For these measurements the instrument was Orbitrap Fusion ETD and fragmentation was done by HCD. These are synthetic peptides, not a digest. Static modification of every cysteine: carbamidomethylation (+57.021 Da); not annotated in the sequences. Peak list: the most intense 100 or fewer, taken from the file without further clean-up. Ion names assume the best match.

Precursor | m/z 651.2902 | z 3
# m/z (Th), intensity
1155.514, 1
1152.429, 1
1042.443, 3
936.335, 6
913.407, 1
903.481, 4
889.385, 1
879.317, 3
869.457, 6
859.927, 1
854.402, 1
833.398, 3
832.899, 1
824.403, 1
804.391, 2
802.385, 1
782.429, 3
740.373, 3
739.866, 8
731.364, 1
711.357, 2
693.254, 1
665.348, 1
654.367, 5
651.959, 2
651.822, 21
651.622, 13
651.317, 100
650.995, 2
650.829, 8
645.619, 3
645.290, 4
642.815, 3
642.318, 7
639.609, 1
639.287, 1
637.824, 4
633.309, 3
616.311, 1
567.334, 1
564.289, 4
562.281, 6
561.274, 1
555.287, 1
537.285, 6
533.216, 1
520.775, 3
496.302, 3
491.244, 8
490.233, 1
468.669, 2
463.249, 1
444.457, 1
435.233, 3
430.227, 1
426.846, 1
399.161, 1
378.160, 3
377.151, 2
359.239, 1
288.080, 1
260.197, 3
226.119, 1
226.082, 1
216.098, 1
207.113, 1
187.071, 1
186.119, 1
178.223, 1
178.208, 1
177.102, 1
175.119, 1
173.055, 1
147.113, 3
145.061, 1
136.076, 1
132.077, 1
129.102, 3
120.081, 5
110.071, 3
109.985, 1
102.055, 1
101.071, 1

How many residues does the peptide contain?
17 amino acid residues.

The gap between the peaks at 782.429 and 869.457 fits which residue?
Delta = 87.028; match: serine (S) (residue mass 87.032).

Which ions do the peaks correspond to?
101.07 [Q immonium], 102.06 [E immonium], 110.07 [H immonium], 120.08 [F immonium], 175.12 [y1], 359.24 [y3], 435.23 [y8++], 468.67 [b8++], 496.30 [y4], 533.22 [b4], 537.29 [y10++], 567.33 [y5], 645.29 [p-H2O+++], 645.62 [p-H2O+++ isotope], 654.37 [y6], 693.25 [b5], 782.43 [y7], 869.46 [y8], 879.32 [b7], 889.39 [b16++], 936.34 [b8], 1152.43 [b10-H2O]

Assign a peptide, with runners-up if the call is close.
RCSECGEGFSQSAHLAR
Assignment confidence: 99%

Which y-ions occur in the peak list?
y1, y3, y4, y5, y6, y7, y8 and y10.